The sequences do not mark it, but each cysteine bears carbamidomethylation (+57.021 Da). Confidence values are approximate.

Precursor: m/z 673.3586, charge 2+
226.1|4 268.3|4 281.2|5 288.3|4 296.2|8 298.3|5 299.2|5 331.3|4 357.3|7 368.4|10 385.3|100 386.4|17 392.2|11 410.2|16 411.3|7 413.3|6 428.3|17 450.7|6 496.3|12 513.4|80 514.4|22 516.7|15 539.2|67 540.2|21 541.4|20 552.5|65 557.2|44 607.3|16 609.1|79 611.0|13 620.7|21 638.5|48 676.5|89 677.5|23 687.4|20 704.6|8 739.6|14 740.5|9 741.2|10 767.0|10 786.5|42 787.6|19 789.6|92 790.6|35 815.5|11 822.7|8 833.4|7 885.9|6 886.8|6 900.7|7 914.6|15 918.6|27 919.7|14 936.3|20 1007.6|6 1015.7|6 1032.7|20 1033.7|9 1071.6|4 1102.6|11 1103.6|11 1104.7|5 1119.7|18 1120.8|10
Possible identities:
#1 [Formyl]-TPSNELYKPLR [good]
Monoisotopic mass: 1344.7038 Da; Mass error: -0.8 ppm; Backbone bonds with an ion: 9 of 10; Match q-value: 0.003; Taxon: Homo sapiens
Peak assignments: 385.3 [y3], 789.6 [y6], 676.5 [y5], 513.4 [y4], 609.1 [y10^2+], 539.2 [b5-H2O], 557.2 [b5], 790.6 [y6 iso1], 918.6 [y7], 677.5 [y5 iso1], 514.4 [y4 iso1], 540.2 [b5-H2O iso1], 1032.7 [y8], 1119.7 [y9], 386.4 [y3 iso1], 428.3 [b4], 410.2 [b4-H2O], 919.7 [y7 iso1], 496.3 [y4-NH3], 815.5 [b7-H2O], 1102.6 [y9-NH3], 1120.8 [y9 iso1], 368.4 [y3-NH3], 1033.7 [y8 iso1], 296.2 [b3-H2O], 833.4 [b7], 900.7 [y7-H2O], 1015.7 [y8-NH3], 288.3 [y2]

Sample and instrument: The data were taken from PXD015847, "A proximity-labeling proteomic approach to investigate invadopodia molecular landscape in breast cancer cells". The biological source of the sample is Homo sapiens. Conditions of this sample: strain: MDA-MB-231; material: cells; extract: avidin pulldown of biotinylated proteins. The peptides come from proteins digested with trypsin. The mass spectrometer used for acquisition was LTQ Orbitrap Velos. Fragment tolerance: 0.5 m/z.